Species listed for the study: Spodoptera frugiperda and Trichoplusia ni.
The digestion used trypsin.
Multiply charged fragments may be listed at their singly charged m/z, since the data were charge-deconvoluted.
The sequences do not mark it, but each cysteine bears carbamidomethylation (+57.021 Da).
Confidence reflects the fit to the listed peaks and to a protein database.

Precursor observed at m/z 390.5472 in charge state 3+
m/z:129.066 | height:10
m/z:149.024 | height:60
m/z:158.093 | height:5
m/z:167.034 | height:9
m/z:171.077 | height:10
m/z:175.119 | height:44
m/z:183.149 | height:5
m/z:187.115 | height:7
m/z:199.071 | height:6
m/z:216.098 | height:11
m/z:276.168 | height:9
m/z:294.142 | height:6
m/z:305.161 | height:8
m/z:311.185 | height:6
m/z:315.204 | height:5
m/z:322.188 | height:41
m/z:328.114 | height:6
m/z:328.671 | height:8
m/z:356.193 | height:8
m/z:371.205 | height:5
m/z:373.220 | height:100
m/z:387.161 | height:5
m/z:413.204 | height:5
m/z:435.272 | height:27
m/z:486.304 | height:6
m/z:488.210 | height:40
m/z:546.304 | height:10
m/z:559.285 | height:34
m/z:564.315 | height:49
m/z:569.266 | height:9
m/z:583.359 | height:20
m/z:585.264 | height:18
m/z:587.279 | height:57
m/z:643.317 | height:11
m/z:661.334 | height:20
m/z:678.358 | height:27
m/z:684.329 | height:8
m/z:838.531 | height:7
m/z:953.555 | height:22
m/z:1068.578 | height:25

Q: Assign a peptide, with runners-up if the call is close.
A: TDDRVPLPTR (99%)

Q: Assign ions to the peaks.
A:
- y1-NH3, 158.093
- y1, 175.119
- y3^2, 187.115
- b2-H2O, 199.071
- y2, 276.168
- b5^2, 294.142
- y3-NH3, 356.193
- DRV internal, 371.205
- y3, 373.220
- DDR internal, 387.161
- y4, 486.304
- b4, 488.210
- a5, 559.285
- b5-H2O, 569.266
- y5, 583.359
- b5, 587.279
- b6, 684.329
- y7, 838.531
- y8, 953.555
- y9, 1068.578

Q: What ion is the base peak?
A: The peak at m/z 373.220 is assigned to y3, which represents the last 3 residues (PTR), charge 1+.

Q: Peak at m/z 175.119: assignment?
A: m/z 175.119 represents y1, namely the last residue (R), charge 1+.